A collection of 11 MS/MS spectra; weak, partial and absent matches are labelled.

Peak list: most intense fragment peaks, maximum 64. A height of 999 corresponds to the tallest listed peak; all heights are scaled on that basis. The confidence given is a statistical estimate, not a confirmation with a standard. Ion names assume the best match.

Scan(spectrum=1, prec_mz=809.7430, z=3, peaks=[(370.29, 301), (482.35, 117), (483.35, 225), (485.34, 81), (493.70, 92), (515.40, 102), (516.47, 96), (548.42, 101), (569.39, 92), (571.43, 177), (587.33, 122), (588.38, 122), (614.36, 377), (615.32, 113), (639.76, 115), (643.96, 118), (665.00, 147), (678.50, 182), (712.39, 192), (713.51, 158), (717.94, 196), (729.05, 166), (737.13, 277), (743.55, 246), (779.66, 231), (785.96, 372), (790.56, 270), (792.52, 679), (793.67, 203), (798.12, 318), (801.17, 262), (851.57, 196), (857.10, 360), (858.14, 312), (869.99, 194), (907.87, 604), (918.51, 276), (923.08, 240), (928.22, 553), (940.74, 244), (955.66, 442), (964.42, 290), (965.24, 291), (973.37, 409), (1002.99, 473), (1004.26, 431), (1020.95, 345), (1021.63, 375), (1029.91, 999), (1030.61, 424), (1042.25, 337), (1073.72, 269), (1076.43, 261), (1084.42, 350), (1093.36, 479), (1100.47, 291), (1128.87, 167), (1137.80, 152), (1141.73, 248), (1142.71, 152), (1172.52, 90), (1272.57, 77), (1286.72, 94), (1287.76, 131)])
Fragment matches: b18 2+ = 1029.91 | b16 2+ = 907.87 | y8 = 955.66 | b17 2+ = 973.37 | y5 = 614.36 | y3 = 370.29 | b11 = 1100.47 | b13 2+ = 737.13 | b7 = 790.56 | y9 = 1141.73 | y4 = 483.35 | y15 2+ = 869.99 | y9 2+ = 571.43 | y9 isotope = 1142.71 | b12 2+ = 643.96 | y5 isotope = 615.32 | b12 = 1286.72 | b9 2+ = 493.70
Call: HGFISFTPVGGWWNQVMLSQK[+8.0142]
Estimated confidence: high, 99%
Lower-ranked matches: none found
Modified residues: a heavy SILAC label on K21
Monoisotopic mass: 2426.2085 Da
Bond coverage: 9 of 20
Species: Staphylococcus aureus

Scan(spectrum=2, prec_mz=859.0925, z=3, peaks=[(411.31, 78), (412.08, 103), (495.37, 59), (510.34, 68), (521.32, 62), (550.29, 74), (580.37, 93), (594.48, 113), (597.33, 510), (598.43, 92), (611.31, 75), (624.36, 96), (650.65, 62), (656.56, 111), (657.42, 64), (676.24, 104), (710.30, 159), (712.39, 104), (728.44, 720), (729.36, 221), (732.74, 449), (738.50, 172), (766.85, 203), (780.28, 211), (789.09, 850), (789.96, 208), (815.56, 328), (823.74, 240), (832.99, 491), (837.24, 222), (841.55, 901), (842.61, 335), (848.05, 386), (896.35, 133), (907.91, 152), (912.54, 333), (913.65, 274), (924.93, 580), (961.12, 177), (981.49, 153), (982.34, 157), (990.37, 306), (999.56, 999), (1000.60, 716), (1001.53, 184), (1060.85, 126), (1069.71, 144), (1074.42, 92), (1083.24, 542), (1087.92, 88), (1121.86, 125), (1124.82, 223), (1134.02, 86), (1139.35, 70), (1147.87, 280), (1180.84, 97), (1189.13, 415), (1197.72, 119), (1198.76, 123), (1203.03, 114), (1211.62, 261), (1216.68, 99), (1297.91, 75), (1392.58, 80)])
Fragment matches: y9 = 999.56 | y7 = 841.55 | b14 2+ = 789.09 | y6 = 728.44 | y9 isotope = 1000.60 | y16 2+ or b17 2+ = 924.93 | y5 = 597.33 | b13 2+ = 732.74 | y7 isotope = 842.61 | y8 = 912.54 | b18 2+ = 990.37 | y6 isotope = 729.36 | y5-NH3 = 580.37 | y5 isotope = 598.43 | b5-H2O = 510.34
Call: AQEQAQAIEK[+8.0142]DENISALMNAEQK[+8.0142]
Estimated confidence: fairly high, 90%
Lower-ranked matches: none found
Modified residues: a heavy SILAC label on K10 and a heavy SILAC label on K23
Monoisotopic mass: 2574.2566 Da
Bond coverage: 6 of 22
Species: Staphylococcus aureus

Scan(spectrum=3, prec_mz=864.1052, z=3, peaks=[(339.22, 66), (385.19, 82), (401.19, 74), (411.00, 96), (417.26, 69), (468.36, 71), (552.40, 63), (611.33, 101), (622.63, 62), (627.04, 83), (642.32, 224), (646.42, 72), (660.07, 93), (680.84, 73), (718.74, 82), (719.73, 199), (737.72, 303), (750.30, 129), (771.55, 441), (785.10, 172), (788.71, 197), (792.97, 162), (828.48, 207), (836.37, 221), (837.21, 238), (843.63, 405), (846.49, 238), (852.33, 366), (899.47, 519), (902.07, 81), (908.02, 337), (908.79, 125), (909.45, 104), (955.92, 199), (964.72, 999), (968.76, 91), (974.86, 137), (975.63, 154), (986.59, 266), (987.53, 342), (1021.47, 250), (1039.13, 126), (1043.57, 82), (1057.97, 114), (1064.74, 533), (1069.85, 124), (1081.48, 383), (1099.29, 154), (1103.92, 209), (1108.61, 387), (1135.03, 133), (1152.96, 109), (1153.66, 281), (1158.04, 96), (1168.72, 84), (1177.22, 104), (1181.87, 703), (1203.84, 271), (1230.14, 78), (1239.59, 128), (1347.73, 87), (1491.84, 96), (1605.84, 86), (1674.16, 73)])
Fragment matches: y16 2+ = 964.72 | y20 2+ = 1181.87 | y18 2+ = 1064.74 | y7 = 899.47 | y6 = 771.55 | y14 2+ = 843.63 | y15 2+ = 908.02 | b13-H2O 2+ = 737.72 | b10 = 1153.66 | b21 2+ = 1203.84 | y8 = 986.59 | y17 2+ = 1021.47 | b15 2+ = 846.49 | y5 = 642.32 | b19 2+ = 1103.92 | y12 2+ = 719.73 | y13 2+ = 792.97 | b17 2+ = 974.86 | y21 2+ = 1239.59 | b18 2+ = 1039.13 | b20 2+ = 1152.96 | b13 = 1491.84 | y10-H2O = 1168.72 | y3 = 385.19 | y21-H2O 2+ = 1230.14 | b6-NH3 = 646.42
Call: IDFSSILETFK[+8.0142]DSLSQEQEVTR[+10.0083]
Estimated confidence: high, 99%
Lower-ranked matches: none found
Modified residues: a heavy SILAC label on K11 and a heavy SILAC label on R22
Monoisotopic mass: 2589.2929 Da
Bond coverage: 18 of 21
Species: Staphylococcus aureus

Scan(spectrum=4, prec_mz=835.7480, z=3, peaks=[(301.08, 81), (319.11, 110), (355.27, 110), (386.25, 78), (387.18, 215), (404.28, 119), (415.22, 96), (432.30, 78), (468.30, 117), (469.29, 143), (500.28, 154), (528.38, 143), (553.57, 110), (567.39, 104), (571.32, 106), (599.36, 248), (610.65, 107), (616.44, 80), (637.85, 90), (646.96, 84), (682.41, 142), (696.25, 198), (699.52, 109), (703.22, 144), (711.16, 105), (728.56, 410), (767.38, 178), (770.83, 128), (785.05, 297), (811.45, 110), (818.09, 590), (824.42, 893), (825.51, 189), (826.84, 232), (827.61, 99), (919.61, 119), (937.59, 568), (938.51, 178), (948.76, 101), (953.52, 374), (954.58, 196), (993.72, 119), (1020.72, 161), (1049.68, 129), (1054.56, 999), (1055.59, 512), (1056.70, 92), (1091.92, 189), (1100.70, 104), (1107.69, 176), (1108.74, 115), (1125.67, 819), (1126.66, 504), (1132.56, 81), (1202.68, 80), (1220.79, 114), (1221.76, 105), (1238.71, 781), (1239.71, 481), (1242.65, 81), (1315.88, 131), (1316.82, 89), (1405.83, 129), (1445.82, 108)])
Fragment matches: b14-H2O 2+ = 824.42 | y9 = 937.59 | b13 2+ = 785.05 | y9 isotope = 938.51 | b18 2+ = 1020.72 | b12 2+ = 703.22 | y9 2+ = 469.29 | b12 = 1405.83 | y13 2+ = 770.83 | y5 = 553.57 | y7 = 711.16 | y10 = 1100.70 | b16 2+ or y16 2+ = 948.76 | b11 = 1242.65
Call: EAISAHLDELYYYPETGSPTLK[+8.0142]
Estimated confidence: medium, 75%
Lower-ranked matches: none found

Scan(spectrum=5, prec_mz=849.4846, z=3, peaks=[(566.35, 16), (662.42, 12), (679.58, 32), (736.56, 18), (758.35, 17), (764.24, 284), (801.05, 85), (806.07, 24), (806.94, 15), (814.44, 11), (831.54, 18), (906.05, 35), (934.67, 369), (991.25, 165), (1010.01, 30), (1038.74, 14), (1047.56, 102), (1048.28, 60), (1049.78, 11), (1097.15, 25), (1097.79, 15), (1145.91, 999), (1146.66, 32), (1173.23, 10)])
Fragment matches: y21 2+ = 1145.91 | y17 2+ = 934.67 | y21 3+ = 764.24 | y18 2+ = 991.25 | y19 2+ = 1047.56 | y22-H2O 3+ = 801.05 | b7 = 679.58 | y20 2+ = 1097.15 | y14 2+ = 806.07
Call: AGQPVLLGTVAVETSEYISNLLK[+8.0142]K[+8.0142]
Estimated confidence: fairly high, 90%
Lower-ranked matches: none found
Modified residues: a heavy SILAC label on K23 and a heavy SILAC label on K24
Monoisotopic mass: 2545.4338 Da
Bond coverage: 6 of 23
Species: Staphylococcus aureus

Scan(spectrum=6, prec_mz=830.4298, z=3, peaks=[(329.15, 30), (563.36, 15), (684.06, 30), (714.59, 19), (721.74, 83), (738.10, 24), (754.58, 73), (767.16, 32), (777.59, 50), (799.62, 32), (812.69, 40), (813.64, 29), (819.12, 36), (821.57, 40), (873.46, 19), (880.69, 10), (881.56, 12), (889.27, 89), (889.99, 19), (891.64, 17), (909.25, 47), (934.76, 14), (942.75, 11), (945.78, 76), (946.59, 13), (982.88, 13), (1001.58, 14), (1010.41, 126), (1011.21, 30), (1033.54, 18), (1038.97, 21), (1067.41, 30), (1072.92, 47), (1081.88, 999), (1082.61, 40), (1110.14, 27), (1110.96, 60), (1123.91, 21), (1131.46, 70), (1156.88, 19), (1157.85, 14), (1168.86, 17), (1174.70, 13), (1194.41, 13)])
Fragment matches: y17 2+ = 1010.41 | y15 2+ or b16 2+ = 889.27 | y16 2+ = 945.78 | y7 = 799.62 | y13 2+ = 767.16 | y12 2+ = 684.06 | y19 2+ = 1110.14
Call: AAQSLELDER[+10.0083]PLDEISDVTELK[+8.0142]
Estimated confidence: medium, 75%
Lower-ranked matches: none found

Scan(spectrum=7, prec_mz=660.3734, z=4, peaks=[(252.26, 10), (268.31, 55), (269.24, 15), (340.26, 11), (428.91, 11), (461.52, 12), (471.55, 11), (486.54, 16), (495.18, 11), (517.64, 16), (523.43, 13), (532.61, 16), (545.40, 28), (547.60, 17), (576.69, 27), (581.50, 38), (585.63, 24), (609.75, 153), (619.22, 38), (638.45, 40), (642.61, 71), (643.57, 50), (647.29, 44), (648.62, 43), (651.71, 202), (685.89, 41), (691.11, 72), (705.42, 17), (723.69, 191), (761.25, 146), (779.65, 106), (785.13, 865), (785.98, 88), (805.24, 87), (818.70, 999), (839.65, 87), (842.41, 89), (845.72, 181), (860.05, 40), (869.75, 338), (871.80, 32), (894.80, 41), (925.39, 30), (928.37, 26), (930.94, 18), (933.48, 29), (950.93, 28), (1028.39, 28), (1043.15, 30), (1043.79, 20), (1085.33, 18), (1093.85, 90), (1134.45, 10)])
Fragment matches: y23 3+ = 818.70 | y22 3+ = 785.13 | y20 3+ = 723.69 | y21 3+ = 761.25 | y24 3+ = 842.41 | y2 = 268.31 | y6 = 647.29 | y19 3+ = 685.89 | y17 3+ = 619.22 | y16 3+ = 581.50 | y16 2+ = 871.80 | y19 2+ = 1028.39 | y10 2+ = 545.40 | y17 2+ = 928.37
Call: NATALISLLSTNVDK[+8.0142]DVIDAGK[+8.0142]DLK[+8.0142]
Estimated confidence: high, 99%
Lower-ranked matches: none found
Modified residues: a heavy SILAC label on K15, a heavy SILAC label on K22 and a heavy SILAC label on K25
Monoisotopic mass: 2637.4651 Da
Bond coverage: 11 of 24
Species: Staphylococcus aureus

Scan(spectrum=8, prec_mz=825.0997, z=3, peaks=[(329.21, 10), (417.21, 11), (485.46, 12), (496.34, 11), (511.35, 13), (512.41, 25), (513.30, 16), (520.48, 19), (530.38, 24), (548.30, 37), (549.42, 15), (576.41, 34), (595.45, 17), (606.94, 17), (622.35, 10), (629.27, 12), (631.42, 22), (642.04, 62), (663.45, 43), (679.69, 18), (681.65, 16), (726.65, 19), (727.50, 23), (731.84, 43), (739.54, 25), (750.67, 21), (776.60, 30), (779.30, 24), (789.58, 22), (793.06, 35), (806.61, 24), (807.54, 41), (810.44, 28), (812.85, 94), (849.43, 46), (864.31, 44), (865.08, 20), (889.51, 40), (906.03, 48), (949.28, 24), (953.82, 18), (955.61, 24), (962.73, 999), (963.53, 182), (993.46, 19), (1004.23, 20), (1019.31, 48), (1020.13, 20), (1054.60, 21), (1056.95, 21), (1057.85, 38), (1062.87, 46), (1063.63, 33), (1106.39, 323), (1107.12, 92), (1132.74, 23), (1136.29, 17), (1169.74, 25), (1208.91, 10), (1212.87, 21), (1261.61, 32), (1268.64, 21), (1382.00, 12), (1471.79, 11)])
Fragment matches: b16 2+ = 906.03 | y5 = 663.45 | y7 = 889.51 | b14 2+ = 793.06 | y4 = 576.41 | b11 = 1261.61 | y6 = 776.60 | b10 = 1132.74 | b11 2+ = 631.42 | y10 = 1212.87 | b19-H2O 2+ = 1054.60 | b13 = 1471.79
Call: QALEVDNAYQEPLLILSDLYR[+10.0083]
Estimated confidence: fairly high, 90%
Lower-ranked matches: none found
Modified residues: a heavy SILAC label on R21
Monoisotopic mass: 2472.2776 Da
Bond coverage: 7 of 20
Species: Staphylococcus aureus

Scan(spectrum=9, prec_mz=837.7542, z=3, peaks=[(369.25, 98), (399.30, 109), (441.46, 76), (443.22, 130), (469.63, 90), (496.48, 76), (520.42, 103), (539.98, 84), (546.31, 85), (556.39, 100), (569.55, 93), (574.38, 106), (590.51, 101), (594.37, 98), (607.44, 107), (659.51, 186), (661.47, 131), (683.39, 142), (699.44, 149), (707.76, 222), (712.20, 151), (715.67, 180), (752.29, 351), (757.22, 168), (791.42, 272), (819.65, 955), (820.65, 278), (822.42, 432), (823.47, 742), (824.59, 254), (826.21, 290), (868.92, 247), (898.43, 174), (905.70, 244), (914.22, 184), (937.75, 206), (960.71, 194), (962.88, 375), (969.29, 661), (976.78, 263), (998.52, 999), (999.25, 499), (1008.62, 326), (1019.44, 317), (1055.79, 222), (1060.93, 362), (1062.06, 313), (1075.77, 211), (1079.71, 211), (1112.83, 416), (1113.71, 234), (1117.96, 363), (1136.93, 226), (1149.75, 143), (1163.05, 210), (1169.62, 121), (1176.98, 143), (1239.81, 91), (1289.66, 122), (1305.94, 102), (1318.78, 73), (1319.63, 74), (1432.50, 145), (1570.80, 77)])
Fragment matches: y7 = 823.47 | b14 2+ = 752.29 | y9 = 1008.62 | y7 isotope = 824.59 | y10 = 1079.71 | y21 2+ = 1163.05 | y8 = 937.75 | b13 = 1432.50 | y3 = 399.30 | y12 = 1305.94 | b12 = 1319.63
Call: SVMDSGFDGYFLIAANPVDILTR[+10.0083]
Estimated confidence: fairly high, 90%
Lower-ranked matches: none found
Modified residues: a heavy SILAC label on R23
Monoisotopic mass: 2510.2391 Da
Bond coverage: 8 of 22
Species: Staphylococcus aureus

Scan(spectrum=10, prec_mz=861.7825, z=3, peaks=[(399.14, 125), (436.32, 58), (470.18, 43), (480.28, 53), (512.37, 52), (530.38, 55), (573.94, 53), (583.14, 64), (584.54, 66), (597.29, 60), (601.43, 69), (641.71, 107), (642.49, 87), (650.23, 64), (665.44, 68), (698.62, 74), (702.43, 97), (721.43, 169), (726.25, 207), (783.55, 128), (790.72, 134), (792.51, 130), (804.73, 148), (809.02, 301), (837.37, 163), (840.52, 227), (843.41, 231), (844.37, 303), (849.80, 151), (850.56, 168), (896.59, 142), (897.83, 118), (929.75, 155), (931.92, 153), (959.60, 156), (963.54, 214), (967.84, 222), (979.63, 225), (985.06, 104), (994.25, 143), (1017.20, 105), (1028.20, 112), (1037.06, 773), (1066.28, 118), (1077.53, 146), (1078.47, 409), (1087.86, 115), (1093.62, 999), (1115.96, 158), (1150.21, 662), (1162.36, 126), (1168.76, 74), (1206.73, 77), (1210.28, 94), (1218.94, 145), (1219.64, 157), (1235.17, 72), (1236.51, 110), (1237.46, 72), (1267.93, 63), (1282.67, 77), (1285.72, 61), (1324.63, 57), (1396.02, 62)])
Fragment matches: a9 = 979.63 | b18 2+ = 967.84 | b6 = 726.25 | y7 = 721.43 | y21 2+ = 1115.96 | y18 2+ = 929.75 | b17 2+ = 931.92 | y19 2+ = 994.25 | b16 2+ = 896.59 | y8 = 792.51 | b14 2+ = 783.55 | b19 2+ = 1017.20 | y19-H2O 2+ = 985.06 | b23-H2O 2+ = 1210.28 | y13-H2O 2+ = 665.44 | y6 = 650.23 | b5 = 597.29 | y4 = 436.32
Call: [+26.0157]-TLLGWEPIATQEEAILAAVDSMAK
Estimated confidence: very low, 35%
Lower-ranked matches: none found

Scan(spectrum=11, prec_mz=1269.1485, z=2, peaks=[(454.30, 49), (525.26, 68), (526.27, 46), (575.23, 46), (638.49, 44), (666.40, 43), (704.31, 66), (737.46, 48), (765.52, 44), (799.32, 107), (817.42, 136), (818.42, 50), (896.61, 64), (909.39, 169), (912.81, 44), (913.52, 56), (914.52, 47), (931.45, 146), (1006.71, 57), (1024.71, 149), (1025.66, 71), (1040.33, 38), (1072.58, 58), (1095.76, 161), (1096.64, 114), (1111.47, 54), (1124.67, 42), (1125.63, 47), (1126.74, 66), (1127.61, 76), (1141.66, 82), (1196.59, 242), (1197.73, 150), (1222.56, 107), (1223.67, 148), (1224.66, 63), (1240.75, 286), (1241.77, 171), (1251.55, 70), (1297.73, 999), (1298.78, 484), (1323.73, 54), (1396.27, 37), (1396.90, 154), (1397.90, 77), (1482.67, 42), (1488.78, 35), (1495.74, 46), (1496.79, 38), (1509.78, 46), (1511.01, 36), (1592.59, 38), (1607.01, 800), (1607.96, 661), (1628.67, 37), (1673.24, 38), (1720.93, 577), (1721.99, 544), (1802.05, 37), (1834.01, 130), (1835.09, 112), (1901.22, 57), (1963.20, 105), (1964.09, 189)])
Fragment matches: y13 = 1297.73 | y16 = 1607.01 | y16 isotope = 1607.96 | y17 = 1720.93 | y17 isotope = 1721.99 | y13 isotope = 1298.78 | b11 = 1240.75 | y12 = 1196.59 | b11 isotope = 1241.77 | y9 = 909.39 | y11 = 1095.76 | y14 = 1396.90 | y12 isotope = 1197.73 | y10 = 1024.71 | b11-NH3 = 1223.67 | b8 = 931.45 | b7 = 817.42 | y18 = 1834.01 | y11 isotope = 1096.64 | y18 isotope = 1835.09 | b11-H2O = 1222.56 | b7-H2O = 799.32 | y19 = 1963.20 | b10 = 1141.66 | y14 isotope = 1397.90 | y10 isotope = 1025.66 | y5 = 525.26 | b6 = 704.31 | b11-NH3 isotope = 1224.66 | y10-H2O = 1006.71 | b8-H2O = 913.52 | b12-H2O = 1323.73 | b7 isotope = 818.42 | y4 = 454.30 | y7 = 737.46 | b14-H2O = 1495.74 | y15 = 1509.78 | b5 = 575.23 | y6 = 638.49 | b10-NH3 = 1124.67 | b15 = 1628.67
Call: DC[+57.0215]SIVEINPLVTTADGDVLALDAK[+8.0142]
Estimated confidence: high, 99%
Lower-ranked matches: none found
Modified residues: carbamidomethylation on C2 and a heavy SILAC label on K24
Monoisotopic mass: 2536.2822 Da
Bond coverage: 15 of 23
Species: Staphylococcus aureus

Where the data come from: Derived from Staphylococcus aureus subsp. aureus str. Newman. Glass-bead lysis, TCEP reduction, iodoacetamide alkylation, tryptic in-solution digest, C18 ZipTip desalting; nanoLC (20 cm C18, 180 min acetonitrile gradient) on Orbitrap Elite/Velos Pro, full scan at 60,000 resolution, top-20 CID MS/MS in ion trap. The proteins had been digested by trypsin. Fragment tolerance: 0.5 m/z.